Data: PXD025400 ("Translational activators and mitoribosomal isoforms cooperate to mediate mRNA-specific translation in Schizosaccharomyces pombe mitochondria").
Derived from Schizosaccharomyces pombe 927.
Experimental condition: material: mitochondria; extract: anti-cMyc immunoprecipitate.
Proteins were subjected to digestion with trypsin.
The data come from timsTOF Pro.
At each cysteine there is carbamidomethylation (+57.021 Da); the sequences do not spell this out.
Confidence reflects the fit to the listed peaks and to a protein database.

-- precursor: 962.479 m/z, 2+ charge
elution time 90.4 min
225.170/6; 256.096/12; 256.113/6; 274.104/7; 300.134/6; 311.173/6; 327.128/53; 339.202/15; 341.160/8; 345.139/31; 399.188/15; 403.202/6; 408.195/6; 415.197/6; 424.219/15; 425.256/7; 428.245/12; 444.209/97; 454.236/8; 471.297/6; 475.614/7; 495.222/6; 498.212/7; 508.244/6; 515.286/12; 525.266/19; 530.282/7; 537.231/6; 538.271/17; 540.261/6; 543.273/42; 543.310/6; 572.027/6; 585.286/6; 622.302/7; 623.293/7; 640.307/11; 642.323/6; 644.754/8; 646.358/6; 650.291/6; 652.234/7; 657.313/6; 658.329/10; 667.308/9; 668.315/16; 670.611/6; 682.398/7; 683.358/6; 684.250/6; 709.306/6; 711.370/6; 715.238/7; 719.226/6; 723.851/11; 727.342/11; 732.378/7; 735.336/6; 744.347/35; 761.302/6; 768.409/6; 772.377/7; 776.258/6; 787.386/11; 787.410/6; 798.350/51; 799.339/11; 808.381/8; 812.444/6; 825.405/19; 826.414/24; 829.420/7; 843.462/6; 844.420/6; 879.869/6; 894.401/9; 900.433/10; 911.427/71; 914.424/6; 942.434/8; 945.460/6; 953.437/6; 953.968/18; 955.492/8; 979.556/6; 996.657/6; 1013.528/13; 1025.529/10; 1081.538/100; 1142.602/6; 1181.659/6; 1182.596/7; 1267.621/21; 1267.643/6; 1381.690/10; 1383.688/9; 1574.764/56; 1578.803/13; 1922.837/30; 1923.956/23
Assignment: DASAVVNSVGILMENNYK - near certain, 99%
Intensity explained: 51%
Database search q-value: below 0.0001
From protein: Ubiquinone biosynthesis protein coq11, mitochondrial (coq11, O74482)
Order not shown by the fragments: D1-S3, N16-K18
Peak assignments:
* 1081.538 = y9
* 444.209 = b5
* 911.427 = y7
* 327.128 = b4-H2O
* 798.350 = y6
* 543.273 = b6
* 744.347 = b8
* 345.139 = b4
* 1923.956 = p
* 825.405 = b9-H2O
* 525.266 = b6-H2O
* 953.968 = p-NH3 2+
* 538.271 = y4
* 424.219 = y3
* 1013.528 = b11
* 256.096 = b3-H2O
* 515.286 = a6
* 900.433 = b10
* 1381.690 = y12
* 667.308 = y5
* 894.401 = y7-NH3
* 274.104 = b3
* 650.291 = y5-NH3
* 657.313 = b7
* 1267.643 = y11